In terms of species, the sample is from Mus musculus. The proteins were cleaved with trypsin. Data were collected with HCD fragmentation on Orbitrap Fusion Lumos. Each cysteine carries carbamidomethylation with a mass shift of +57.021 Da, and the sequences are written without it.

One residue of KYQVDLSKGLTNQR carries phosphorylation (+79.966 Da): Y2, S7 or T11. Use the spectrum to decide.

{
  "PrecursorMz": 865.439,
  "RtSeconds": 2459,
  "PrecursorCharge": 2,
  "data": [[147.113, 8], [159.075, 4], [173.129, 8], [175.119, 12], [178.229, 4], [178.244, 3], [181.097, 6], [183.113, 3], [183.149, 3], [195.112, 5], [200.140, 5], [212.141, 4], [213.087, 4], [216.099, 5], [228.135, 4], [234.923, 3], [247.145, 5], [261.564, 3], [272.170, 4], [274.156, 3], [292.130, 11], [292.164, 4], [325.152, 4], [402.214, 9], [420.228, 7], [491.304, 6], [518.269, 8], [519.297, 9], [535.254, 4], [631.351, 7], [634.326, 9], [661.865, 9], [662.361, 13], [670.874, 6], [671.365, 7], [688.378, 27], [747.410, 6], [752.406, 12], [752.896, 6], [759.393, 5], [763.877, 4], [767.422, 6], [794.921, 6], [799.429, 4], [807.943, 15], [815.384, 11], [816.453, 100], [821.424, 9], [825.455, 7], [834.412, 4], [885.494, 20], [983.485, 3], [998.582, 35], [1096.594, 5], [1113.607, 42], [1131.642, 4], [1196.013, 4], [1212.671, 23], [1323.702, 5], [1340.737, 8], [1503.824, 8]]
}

The ion evidence from y(4) at 518.269, y(5) at 631.351 and y(6) at 688.378 matches a modified S7 and not a modification on T11. ion(s): b(3) at 420.228, b(4) at 519.297 and b(5) at 634.326 | fits: S7 | does not fit: Y2. S7 bears the modification, and the peptide is KYQVDLS[Phospho]KGLTNQR.

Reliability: very high
Annotation: 816.453 is y(7), 1113.607 is y(10)-H3PO4, 998.582 is y(9)-H3PO4, 688.378 is y(6), 1212.671 is y(11)-H3PO4, 885.494 is y(8)-H3PO4, 752.406 is y(13)-H3PO4++, 175.119 is y(1), 292.130 is YQ internal, 402.214 is b(3)-H2O, 634.326 is b(5), 519.297 is b(4), 1340.737 is y(12)-H3PO4, 518.269 is y(4), 1503.824 is y(13)-H3PO4, 420.228 is b(3), 631.351 is y(5), 671.365 is y(6)-NH3, 747.410 is b(6), 670.874 is y(12)-H3PO4++, 491.304 is a(4), 216.099 is TN internal, 200.140 is QV-CO internal, 799.429 is y(7)-NH3, 292.164 is b(2), 228.135 is QV internal, 983.485 is y(8), 274.156 is b(2)-H2O